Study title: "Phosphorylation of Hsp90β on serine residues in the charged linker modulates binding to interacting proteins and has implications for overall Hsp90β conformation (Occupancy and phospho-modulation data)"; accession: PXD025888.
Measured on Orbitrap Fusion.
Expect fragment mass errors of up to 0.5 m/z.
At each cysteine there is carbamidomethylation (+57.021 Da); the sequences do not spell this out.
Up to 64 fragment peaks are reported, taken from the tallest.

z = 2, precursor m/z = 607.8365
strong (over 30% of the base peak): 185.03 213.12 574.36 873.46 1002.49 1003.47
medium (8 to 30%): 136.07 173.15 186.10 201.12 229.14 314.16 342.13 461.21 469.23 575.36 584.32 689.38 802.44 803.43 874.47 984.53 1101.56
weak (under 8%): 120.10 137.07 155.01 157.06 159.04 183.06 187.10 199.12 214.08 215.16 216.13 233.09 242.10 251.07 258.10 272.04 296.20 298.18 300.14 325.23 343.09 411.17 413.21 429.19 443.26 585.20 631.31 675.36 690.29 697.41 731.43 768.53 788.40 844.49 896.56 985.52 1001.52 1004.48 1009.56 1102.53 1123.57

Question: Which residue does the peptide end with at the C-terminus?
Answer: Arginine, symbol R.

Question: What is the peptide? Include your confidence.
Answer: LVEALDLFER(+10)
Conf.: 99%
Other candidates: n/a

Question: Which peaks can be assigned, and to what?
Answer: [(185.03, "y1"), (461.21, "y3"), (574.36, "y4"), (689.38, "y5"), (802.44, "y6"), (873.46, "y7"), (1002.49, "y8"), (1101.56, "y9"), (213.12, "b2"), (342.13, "b3"), (413.21, "b4"), (296.20, "y2-H2O"), (443.26, "y3-H2O"), (984.53, "y8-H2O"), (314.16, "y2 or a3"), (120.10, "immonium F"), (575.36, "y4 13C"), (690.29, "y5 13C"), (803.43, "y6 13C"), (874.47, "y7 13C"), (1003.47, "y8 13C"), (1102.53, "y9 13C")]

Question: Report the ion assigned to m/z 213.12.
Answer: That peak, m/z 213.12, is b2: the first 2 residues (LV), charge 1+.

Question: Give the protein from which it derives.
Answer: Pentatricopeptide repeat-containing protein 1, mitochondrial (PTCD1, O75127), residues 152 to 161.

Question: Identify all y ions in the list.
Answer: y1, y3, y4, y5, y6, y7, y8 and y9.

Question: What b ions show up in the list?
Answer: b2, b3 and b4.